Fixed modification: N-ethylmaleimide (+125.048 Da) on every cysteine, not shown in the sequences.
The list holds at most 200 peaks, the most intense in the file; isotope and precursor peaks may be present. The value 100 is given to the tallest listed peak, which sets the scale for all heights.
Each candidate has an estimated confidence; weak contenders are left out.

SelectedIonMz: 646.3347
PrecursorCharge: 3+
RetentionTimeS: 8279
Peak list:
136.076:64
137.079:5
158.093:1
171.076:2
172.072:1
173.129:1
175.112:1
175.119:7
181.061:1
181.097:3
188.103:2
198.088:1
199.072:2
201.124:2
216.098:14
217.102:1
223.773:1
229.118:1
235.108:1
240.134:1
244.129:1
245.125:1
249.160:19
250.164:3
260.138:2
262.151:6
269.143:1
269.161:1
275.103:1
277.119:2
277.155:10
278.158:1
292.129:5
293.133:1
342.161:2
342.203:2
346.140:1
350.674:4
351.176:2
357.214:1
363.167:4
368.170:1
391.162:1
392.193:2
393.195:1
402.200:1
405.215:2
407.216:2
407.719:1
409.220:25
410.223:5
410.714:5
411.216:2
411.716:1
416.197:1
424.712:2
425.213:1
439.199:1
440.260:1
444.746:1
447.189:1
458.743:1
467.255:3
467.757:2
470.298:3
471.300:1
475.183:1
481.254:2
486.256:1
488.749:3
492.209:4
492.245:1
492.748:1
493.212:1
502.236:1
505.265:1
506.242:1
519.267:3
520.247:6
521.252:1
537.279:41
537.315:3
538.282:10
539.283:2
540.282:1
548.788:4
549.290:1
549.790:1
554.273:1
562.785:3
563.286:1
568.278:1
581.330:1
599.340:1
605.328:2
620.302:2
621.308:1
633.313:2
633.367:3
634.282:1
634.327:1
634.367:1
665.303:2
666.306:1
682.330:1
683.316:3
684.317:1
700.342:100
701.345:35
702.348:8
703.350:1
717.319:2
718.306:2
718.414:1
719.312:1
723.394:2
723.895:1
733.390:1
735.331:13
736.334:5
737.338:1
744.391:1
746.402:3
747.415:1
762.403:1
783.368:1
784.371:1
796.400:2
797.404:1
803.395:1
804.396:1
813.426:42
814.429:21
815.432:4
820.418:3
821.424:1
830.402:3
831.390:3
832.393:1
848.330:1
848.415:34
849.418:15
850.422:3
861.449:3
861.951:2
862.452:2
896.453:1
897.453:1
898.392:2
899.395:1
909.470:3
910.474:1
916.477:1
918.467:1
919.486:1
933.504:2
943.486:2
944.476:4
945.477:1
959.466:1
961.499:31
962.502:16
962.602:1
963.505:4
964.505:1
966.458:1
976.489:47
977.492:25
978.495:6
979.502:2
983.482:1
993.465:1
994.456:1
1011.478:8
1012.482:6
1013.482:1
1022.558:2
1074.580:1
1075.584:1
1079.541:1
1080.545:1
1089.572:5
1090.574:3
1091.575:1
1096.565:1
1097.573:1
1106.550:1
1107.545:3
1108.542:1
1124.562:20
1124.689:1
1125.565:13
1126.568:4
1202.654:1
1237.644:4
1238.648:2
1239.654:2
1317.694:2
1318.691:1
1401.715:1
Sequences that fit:
1. TNFEKDIIYLYQFSR (99%)
Intensity explained: 89% | Bond coverage: 14 of 14 | Protein: Failed axon connections (fax, Q95RI5) | Location: 99-113 | Species: Drosophila melanogaster
Assignments: imm Y 136.08 | imm Y+i 137.08 | y1-NH3 158.09 | y1 175.12 | a2 188.10 | b2-H2O 198.09 | b2-NH3 199.07 | internal DI-CO 201.12 | b2 216.10 | b2+i 217.10 | internal DI 229.12 | internal FS 235.11 | internal KD 244.13 | y2-NH3 245.13 | internal IY-CO 249.16 | internal IY-CO+i 250.16 | y4-H2O^2 260.14 | y2 262.15 | y4^2 269.14 | internal FE 277.12 | internal IY 277.16 | internal IY+i 278.16 | internal YQ 292.13 | internal YQ+i 293.13 | y5-NH3^2 342.16 | internal DII 342.20 | b3-NH3 346.14 | y5^2 350.67 | y5^2+i 351.18 | internal KDI 357.21 | b3 363.17 | b6^2 368.17 | internal NFE 391.16 | y3-NH3 392.19 | y3-NH3+i 393.20 | internal FEK 405.22 | y6^2 407.22 | y6^2+i 407.72 | y3 409.22 | y3+i 410.22 | b7-NH3^2 416.20 | b7^2 424.71 | b7^2+i 425.21 | internal YQF 439.20 | internal KDII 470.30 | internal KDII+i 471.30 | b4-NH3 475.18 | b8^2 481.25 | internal EKDI 486.26 | y7^2 488.75 | b4 492.21 | b4+i 493.21 | internal DIIY 505.27 | y4-H2O 519.27 | y4-NH3 520.25 | y4-NH3+i 521.25 | y4 537.28 | y4+i 538.28 | y4+2i 539.28 | y4+3i 540.28 | b9-NH3^2 554.27 | b9^2 562.79 | b9^2+i 563.29 | internal YLYQ 568.28 | b5 620.30 | b5+i 621.31 | y5-H2O 682.33 | y5-NH3 683.32 | y5-NH3+i 684.32 | y5 700.34 | y5+i 701.35 | y5+2i 702.35 | y5+3i 703.35 | b6-H2O 717.32 | b6-NH3 718.31 | b6-NH3+i 719.31 | y11^2 723.39 | y11^2+i 723.90 | b6 735.33 | b6+i 736.33 | b6+2i 737.34 | y6-NH3 796.40 | y6-NH3+i 797.40 | y6 813.43 | y6+i 814.43 | y6+2i 815.43 | a7 820.42 | a7+i 821.42 | b7-H2O 830.40 | b7-NH3 831.39 | b7-NH3+i 832.39 | b7 848.42 | b7+i 849.42 | b7+2i 850.42 | y13^2 861.45 | y13^2+i 861.95 | y13^2+2i 862.45 | y14-H2O^2 909.47 | y14^2 918.47 | a8 933.50 | b8-H2O 943.49 | b8-NH3 944.48 | b8-NH3+i 945.48 | y7-NH3 959.47 | b8 961.50 | b8+i 962.50 | b8+2i 963.51 | b8+3i 964.51 | y7 976.49 | y7+i 977.49 | y7+2i 978.50 | y7+3i 979.50 | y8 1089.57 | y8+i 1090.57 | y8+2i 1091.58 | a9 1096.57 | a9+i 1097.57 | b9-H2O 1106.55 | b9-NH3 1107.55 | b9-NH3+i 1108.54 | b9 1124.56 | b9+i 1125.57 | b9+2i 1126.57 | y9 1202.65 | b10 1237.64 | b10+i 1238.65 | b10+2i 1239.65 | y10 1317.69 | y10+i 1318.69

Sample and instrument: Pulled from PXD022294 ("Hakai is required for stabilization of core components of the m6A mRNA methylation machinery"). Source species: Drosophila melanogaster. Experimental condition: strain: S2R+; material: cells; silac mix: Hakai knockdown (heavy) vs lacZ control knockdown (light), forward. The protein sample was treated with trypsin for digestion. Data were collected with HCD fragmentation on Q Exactive Plus.